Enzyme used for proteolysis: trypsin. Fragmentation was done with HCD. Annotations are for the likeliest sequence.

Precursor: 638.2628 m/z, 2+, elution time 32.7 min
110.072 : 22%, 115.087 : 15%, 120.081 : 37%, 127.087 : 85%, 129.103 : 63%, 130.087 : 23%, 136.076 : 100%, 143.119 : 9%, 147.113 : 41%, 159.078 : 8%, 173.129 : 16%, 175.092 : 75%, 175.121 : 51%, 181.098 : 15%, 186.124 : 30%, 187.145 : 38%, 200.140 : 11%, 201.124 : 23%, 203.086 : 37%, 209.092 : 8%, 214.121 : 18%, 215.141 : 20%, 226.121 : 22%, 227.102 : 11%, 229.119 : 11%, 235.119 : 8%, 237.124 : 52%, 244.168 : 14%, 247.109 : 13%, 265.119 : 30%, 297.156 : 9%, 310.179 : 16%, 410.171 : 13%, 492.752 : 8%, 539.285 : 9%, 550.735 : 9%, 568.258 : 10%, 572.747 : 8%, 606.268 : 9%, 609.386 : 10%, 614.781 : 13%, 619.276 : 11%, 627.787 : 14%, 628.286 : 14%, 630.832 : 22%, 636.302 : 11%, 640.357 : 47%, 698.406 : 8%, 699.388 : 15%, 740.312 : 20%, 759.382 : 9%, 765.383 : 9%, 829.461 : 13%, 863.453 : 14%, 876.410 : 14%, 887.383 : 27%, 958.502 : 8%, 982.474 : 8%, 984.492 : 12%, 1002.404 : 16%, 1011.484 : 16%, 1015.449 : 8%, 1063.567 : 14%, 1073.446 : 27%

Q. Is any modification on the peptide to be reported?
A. No modification to report.

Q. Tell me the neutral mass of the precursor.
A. 1274.511 Da [(m/z − 1.00728) × 2].

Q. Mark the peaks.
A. 120.08: imm F; 129.10: y1-H2O; 130.09: y1-NH3; 136.08: imm Y; 147.11: y1; 175.09: a2; 203.09: b2; 310.18: y2; 568.26: y4; 740.31: y6; 887.38: y7; 1002.40: y8; 1073.45: y9

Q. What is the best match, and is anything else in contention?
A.
1) AMADFGDEEYK (99%)

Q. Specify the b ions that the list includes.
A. b2.

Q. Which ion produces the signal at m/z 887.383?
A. Assignment for m/z 887.383: y7, i.e. the last 7 residues (FGDEEYK), charge 1+.